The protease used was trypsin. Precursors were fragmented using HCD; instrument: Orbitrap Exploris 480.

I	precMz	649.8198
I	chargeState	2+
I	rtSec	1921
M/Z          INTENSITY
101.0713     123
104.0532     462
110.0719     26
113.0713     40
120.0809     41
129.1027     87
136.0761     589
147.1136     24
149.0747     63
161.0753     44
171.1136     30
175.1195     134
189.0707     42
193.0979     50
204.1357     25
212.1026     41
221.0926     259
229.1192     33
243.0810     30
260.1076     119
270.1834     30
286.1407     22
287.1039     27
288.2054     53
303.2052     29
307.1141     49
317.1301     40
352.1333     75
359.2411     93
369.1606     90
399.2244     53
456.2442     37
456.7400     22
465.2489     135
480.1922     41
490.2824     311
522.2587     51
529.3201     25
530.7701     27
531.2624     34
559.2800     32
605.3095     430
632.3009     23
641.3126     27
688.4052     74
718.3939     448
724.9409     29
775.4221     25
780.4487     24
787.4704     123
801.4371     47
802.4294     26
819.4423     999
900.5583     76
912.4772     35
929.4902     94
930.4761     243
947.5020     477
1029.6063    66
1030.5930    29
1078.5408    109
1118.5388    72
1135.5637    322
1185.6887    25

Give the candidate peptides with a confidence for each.
YGMQTLDMALR
ID confidence: firm

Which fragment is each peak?
101.0713 imm. Q; 104.0532 imm. M; 136.0761 imm. Y; 161.0753 int(GM-CO); 175.1195 y1+; 189.0707 int(GM); 193.0979 a2+; 221.0926 b2+; 229.1192 int(LD); 260.1076 int(MQ); 288.2054 y2+; 317.1301 int(GMQ); 352.1333 b3+; 359.2411 y3+; 465.2489 y8-H2O++; 480.1922 b4+; 490.2824 y4+; 530.7701 y9-H2O++; 531.2624 y9-NH3++; 559.2800 y10-H2O++; 605.3095 y5+; 718.3939 y6+; 801.4371 y7-H2O+; 819.4423 y7+; 929.4902 y8-H2O+; 930.4761 y8-NH3+; 947.5020 y8+; 1078.5408 y9+; 1118.5388 y10-NH3+; 1135.5637 y10+
Likely interfering peptide: LGVEIVTNAVVGK, 2+, precursor 649.89. Ions: 147.1136 y1+; 171.1136 b2+; 204.1357 y2+; 270.1834 b3+; 303.2052 y3+; 399.2244 b4+; 688.4052 y7+; 787.4704 y8+; 900.5583 y9+; 1185.6887 y12+